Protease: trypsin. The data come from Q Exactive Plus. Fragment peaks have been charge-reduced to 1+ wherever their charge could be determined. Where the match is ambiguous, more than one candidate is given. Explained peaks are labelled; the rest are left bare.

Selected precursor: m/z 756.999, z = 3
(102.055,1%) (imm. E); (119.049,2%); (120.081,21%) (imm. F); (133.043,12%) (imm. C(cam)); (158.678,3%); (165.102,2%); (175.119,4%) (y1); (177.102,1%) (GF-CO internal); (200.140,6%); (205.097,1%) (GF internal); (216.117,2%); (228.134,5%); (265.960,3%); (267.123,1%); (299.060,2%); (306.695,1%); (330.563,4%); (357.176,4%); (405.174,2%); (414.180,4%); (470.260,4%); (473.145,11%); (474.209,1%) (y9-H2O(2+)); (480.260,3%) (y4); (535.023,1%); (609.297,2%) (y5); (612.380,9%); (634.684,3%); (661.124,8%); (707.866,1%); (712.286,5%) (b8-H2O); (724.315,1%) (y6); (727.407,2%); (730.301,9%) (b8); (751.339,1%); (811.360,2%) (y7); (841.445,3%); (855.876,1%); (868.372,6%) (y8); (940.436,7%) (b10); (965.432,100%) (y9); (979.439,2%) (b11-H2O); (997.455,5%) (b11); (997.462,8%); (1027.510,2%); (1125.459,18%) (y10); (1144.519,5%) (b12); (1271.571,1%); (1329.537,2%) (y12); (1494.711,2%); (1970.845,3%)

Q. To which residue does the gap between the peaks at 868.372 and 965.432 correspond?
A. gap=97.060; residue=proline (P); residue mass=97.053

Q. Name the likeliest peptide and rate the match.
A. {"TPSDAGNSPIGFC[Carbamidomethyl]PGSDEGFTR": "secure, 98%"}

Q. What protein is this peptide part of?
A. Syntabulin (SYBU, Q9NX95), residues 92 to 113.

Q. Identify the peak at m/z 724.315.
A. The ion observed at m/z 724.315 is y6. It represents the last 6 residues (DEGFTR), charge 1+.

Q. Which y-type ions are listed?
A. y1, y4, y5, y6, y7, y8, y9, y10 and y12.

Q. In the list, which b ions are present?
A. b8, b10, b11 and b12.